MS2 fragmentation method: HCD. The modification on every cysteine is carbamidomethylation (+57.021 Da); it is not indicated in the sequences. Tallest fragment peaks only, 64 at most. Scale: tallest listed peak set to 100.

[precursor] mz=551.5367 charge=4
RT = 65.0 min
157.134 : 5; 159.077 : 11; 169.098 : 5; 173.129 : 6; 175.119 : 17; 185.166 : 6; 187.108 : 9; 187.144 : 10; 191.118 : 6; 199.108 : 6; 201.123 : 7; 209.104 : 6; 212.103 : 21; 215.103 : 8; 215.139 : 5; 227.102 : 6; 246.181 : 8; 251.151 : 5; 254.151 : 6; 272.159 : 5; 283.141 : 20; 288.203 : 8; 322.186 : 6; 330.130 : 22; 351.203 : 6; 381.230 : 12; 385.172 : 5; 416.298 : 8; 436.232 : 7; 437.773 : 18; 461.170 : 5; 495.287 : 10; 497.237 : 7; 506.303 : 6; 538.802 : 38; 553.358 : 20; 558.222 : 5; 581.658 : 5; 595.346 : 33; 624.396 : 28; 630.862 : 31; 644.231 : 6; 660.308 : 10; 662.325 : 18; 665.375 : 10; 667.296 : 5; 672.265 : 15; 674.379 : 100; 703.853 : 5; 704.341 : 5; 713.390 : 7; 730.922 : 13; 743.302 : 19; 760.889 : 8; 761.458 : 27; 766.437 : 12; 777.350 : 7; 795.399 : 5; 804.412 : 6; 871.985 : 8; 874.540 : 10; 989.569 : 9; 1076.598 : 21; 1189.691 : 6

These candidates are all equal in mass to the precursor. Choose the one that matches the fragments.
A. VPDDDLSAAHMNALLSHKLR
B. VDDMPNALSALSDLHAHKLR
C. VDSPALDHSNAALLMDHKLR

B, that is, VDDMPNALSALSDLHAHKLR. Totals of matched b and y ions: 4 for A, 27 for B and 5 for C.

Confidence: 99%
Peak annotations: 159.08 is internal SA, 173.13 is internal LS-CO, 175.12 is y1, 187.11 is a2, 201.12 is internal LS, 209.10 is internal HA, 212.10 is internal PN, 215.10 is b2, 251.15 is internal LH, 254.15 is internal ALS-H2O, 272.16 is internal ALS, 283.14 is internal PNA, 288.20 is y2, 322.19 is internal LHA, 330.13 is b3, 381.23 is y6++, 416.30 is y3, 437.77 is y7++, 461.17 is b4, 495.29 is y8++, 538.80 is y9++, 553.36 is y4, 558.22 is b5, 581.66 is y16+++, 595.35 is y10++, 624.40 is y5, 630.86 is y11++, 665.38 is y12-H2O++, 672.27 is b6, 674.38 is y12++, 730.92 is y13++, 743.30 is b7, 761.46 is y6, 766.44 is y14++, 871.99 is y16++, 874.54 is y7, 989.57 is y8, 1076.60 is y9, 1189.69 is y10